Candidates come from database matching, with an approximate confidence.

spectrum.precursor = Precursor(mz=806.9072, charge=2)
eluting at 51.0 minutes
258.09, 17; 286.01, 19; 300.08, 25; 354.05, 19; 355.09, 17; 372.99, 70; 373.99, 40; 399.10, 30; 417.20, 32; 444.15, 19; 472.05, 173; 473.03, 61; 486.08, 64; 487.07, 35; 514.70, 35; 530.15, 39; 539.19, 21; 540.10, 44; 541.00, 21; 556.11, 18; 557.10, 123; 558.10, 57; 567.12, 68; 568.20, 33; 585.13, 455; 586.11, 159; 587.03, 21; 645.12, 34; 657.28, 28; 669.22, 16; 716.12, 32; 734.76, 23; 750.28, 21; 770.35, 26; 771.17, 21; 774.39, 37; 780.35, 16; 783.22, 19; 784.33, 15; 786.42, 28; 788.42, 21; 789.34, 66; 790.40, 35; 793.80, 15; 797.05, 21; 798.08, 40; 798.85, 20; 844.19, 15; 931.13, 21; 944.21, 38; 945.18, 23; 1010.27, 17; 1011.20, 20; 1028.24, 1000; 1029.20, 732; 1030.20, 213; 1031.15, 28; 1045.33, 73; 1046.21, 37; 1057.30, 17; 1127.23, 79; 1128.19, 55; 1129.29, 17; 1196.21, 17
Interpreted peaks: 417.20 [y4], 530.15 [y5 +I], 645.12 [y6 +D], 1028.24 [y10], 514.70 [y10++], 657.28 [y12++ +WV], 750.28 [y14++ +GE], 300.08 [b3 +IGE], 486.08 [b4 +W], 585.13 [b5 +V], 783.22 [b7 +PT], 399.10 [y4-H2O], 567.12 [b5-H2O], 557.10 [a5], 568.20 [b5-H2O iso1], 586.11 [b5 iso1], 1029.20 [y10 iso1]
Best candidate: IGEWVPTNADINAGR
Estimated confidence: 99%
Molecular formula: C70H109N21O23 | Error: -0.4 ppm | Bonds covered: 8 of 14 | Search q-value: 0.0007 | Specificity: one end was not made by the enzyme

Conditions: Proteolytic enzyme: trypsin. Fragmentation method: CID. Fragment masses are of low resolution, good to about 0.5 m/z.